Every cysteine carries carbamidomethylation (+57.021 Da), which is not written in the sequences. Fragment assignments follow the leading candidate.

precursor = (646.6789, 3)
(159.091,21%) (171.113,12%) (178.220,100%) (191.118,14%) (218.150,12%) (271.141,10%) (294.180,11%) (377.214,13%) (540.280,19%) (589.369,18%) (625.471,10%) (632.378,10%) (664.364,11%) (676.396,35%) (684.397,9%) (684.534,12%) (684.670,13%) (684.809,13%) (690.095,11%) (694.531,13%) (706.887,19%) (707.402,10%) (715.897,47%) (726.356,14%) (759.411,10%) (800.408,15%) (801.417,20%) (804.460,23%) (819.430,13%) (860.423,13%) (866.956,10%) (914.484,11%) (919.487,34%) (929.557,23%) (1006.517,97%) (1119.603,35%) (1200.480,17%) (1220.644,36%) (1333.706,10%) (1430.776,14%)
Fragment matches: {"589.369": "y4", "676.396": "y5", "804.460": "y6", "919.487": "y7", "1006.517": "y8", "1119.603": "y9", "1220.644": "y10", "1430.776": "y12", "715.897": "y12 2+", "759.411": "y13 2+", "171.113": "b2", "819.430": "b8", "706.887": "y12-H2O 2+", "801.417": "b8-H2O", "914.484": "b9-H2O"}
Putative peptide: IGYSSPLTLSDQSSK[+114.0429]IK
Assignment confidence: probable, 95%
Runners-up: nothing close
Modifications: a diglycine remnant of ubiquitin on K15
Formula: C84H140N22O30
Error: +2.2 ppm
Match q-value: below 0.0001
From protein: Long-chain-fatty-acid--CoA ligase 4 (ACSL4, O60488)

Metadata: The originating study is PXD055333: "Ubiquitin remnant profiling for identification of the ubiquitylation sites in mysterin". Sample source (organism): Homo sapiens. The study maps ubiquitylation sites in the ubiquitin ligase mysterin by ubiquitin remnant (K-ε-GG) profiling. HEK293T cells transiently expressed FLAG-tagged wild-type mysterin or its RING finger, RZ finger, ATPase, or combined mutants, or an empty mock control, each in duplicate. Experimental condition: strain: HEK293T; material: cells; extract: K-ε-GG ubiquitin remnant peptide enrichment. Cleaved with trypsin. The mass spectrometer used was Orbitrap Fusion Lumos, with HCD as the fragmentation method.